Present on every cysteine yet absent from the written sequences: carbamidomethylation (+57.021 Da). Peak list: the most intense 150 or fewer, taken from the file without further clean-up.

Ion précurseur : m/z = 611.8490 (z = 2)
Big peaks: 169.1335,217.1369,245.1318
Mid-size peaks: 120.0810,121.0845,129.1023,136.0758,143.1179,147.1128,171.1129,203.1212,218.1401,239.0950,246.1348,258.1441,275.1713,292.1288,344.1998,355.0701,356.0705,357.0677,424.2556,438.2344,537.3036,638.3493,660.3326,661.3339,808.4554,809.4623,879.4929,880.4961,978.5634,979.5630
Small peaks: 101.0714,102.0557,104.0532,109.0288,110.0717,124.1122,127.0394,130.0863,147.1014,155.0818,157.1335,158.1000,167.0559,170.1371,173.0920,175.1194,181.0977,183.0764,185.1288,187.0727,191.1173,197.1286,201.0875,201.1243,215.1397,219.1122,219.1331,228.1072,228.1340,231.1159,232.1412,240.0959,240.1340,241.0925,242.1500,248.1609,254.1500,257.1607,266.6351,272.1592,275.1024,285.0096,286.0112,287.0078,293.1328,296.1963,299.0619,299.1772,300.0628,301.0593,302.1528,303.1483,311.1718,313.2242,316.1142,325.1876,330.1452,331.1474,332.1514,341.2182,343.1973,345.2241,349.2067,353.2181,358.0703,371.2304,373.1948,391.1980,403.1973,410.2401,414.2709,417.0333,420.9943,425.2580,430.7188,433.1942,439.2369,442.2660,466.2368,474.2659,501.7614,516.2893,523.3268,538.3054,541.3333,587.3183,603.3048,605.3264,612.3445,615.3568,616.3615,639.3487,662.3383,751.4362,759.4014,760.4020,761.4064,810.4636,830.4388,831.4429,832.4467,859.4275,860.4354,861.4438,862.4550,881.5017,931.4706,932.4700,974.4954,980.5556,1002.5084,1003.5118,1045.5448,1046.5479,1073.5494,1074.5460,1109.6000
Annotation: a2+ at 217.1369; b2+ at 245.1318; y3+ at 438.2344; y8+ at 879.4929; y7+ at 808.4554; y9+ at 978.5634; y1-H2O+ at 129.1023; y8+ isotope at 880.4961; internal VA-CO at 143.1179; y9+ isotope at 979.5630; y2-NH3+ at 258.1441; internal YQ at 292.1288; y1+ at 147.1128; y5+ at 638.3493; internal MV-CO at 203.1212; a2+ isotope at 218.1401; b3+ at 344.1998; imm. Y at 136.0758; y7+ isotope at 809.4623; internal VA at 171.1129; y2+ at 275.1713; y4+ at 537.3036; b2+ isotope at 246.1348; y3+ isotope at 439.2369; internal VAG at 228.1340; y2-H2O+ at 257.1607; y1-NH3+ at 130.0863; imm. M at 104.0532; internal MV at 231.1159; internal GLT at 272.1592; internal MVA at 302.1528; internal GLT-H2O at 254.1500; internal GLTV at 371.2304; internal LT-H2O at 197.1286; y6+ at 751.4362; internal AGL at 242.1500; y5+ isotope at 639.3487; internal TV at 201.1243; y8+ 2nd isotope at 881.5017; y10+ at 1109.6000; internal AGLT at 343.1973; imm. Q at 101.0714; y4+ isotope at 538.3054; internal VYQ at 391.1980; internal YQ isotope at 293.1328; internal VAGL at 341.2182; internal LT at 215.1397; y7+ 2nd isotope at 810.4636
Call: LMVAGLTVYQK
Conf.: high
Chemical formula: C56H95N13O15S; Precursor error: +3.5 ppm; Matched intensity: 50%; Cleavages seen: 10 of 10; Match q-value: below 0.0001; Protein match: PAS domain-containing protein (CHLRE_08g362100v5, A0A2K3DGM5); Residues: 2130-2140; Order not fixed by the main ion series: none

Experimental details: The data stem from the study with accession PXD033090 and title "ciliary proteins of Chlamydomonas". Organism of origin: Chlamydomonas reinhardtii. Sample conditions: strain: 21gr (CC-1690, mt+); genotype: wild type; material: cilia. Enzymatic digestion was performed using trypsin. Data were collected with HCD fragmentation on Q Exactive HF.